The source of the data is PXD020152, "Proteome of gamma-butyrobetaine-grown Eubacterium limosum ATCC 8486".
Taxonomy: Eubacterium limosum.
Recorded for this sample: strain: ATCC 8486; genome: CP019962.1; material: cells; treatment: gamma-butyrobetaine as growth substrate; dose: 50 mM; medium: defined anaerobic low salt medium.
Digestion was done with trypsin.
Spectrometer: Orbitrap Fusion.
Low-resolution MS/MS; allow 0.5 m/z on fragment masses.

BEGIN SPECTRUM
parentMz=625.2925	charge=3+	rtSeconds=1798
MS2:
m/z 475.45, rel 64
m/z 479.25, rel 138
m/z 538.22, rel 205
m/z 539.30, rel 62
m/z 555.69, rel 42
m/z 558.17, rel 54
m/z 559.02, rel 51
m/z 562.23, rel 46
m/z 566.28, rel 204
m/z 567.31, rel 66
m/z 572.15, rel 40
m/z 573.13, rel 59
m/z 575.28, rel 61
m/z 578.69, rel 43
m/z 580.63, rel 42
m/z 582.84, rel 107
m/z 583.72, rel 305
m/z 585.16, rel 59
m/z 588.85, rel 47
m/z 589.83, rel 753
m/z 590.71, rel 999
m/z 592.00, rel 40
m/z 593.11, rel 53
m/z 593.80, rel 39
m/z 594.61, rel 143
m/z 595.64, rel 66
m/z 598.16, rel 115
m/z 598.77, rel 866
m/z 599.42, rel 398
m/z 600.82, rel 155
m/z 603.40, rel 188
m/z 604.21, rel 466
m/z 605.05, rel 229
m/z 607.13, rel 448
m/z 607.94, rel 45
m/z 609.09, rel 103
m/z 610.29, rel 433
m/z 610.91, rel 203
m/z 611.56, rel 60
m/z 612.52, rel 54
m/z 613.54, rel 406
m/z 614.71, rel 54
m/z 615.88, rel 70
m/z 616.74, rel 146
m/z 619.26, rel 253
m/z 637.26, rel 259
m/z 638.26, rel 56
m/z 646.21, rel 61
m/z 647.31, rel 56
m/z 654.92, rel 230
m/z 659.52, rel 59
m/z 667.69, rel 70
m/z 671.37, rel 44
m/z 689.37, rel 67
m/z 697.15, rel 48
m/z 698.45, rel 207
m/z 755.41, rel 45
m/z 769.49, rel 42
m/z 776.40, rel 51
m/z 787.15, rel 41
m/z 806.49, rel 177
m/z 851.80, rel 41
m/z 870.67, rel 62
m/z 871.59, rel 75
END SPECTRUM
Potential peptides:
  MIFM[+15.9949]TGPLTGTAASC[+57.0215]SGR (0.60)
  M[+15.9949]IFMTGPLTGTAASC[+57.0215]SGR (0.30)
Positional isomers that this scan does not fully resolve.
Observed mass: 1872.856 Da
Explained peaks (best match): 479.25 (y4); 566.28 (y5); 567.31 (y5 iso1); 583.72 (b11²⁺); 610.29 (b12-H2O²⁺); 637.26 (y6); 638.26 (y6 iso1); 654.92 (b13²⁺); 698.45 (b14²⁺)